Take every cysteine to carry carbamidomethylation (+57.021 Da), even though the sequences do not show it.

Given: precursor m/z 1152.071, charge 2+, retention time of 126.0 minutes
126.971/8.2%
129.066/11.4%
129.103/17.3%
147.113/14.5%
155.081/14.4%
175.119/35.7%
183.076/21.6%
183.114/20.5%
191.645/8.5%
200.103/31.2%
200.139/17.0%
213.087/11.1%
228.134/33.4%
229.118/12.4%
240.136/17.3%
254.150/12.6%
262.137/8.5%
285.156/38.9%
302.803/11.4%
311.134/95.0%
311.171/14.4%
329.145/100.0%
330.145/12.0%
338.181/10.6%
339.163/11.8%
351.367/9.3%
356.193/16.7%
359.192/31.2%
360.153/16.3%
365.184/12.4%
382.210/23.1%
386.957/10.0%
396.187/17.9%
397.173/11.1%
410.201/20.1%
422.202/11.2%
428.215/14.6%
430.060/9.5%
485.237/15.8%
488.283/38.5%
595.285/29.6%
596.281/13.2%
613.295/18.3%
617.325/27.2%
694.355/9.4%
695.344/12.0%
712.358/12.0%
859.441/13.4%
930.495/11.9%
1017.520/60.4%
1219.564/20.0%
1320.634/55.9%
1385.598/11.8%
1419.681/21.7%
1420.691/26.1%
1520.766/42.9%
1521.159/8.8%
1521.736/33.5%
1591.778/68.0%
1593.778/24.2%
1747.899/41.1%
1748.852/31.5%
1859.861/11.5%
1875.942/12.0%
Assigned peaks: y1 +R 175.119, y4 +AIE 488.283, y5 +E 617.325, y7 +LE 859.441, y8 +A 930.495, y9 +S 1017.520, y11 +SD 1219.564, y12 +T 1320.634, y13 +V 1419.681, y14 +T 1520.766, y15 +A 1591.778, y17 +GV 1747.899, y18 +Q 1875.942, b3 +EAQ 329.145, b4 +V 428.215, b6 +QG 613.295, b7 +V 712.358, b2-H2O 183.076, b3-H2O 311.134, b4-H2O 410.201, b6-H2O 595.285, b7-H2O 694.355, b7-NH3 695.344, internal AQ 200.103, internal QV-CO 200.139, internal QV 228.134, internal VQG 285.156, internal QVQ 356.193, y13 isotope 1420.691
Top hit: EAQVQGVATVTSDSALEEAIER
Reliability: almost certain
Formula: C95H159N27O39; Intensity explained: 65%; From protein: NAD-dependent malic enzyme (maeA, B4ESY2); Residues: 529-550; Organism: Proteus mirabilis; Precursor neutral mass: 2302.127 Da; Order not shown by the fragments: E1-Q3, S12-D13, L16-E17, A19-E21

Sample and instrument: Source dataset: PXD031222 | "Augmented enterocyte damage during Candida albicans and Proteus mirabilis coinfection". The study's record names Candida albicans and Proteus mirabilis HI4320. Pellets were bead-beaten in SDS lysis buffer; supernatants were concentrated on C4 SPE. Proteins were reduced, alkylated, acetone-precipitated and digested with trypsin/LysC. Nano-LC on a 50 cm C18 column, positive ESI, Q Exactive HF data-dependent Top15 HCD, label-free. Protein digestion was performed with trypsin. The instrument used was Q Exactive HF.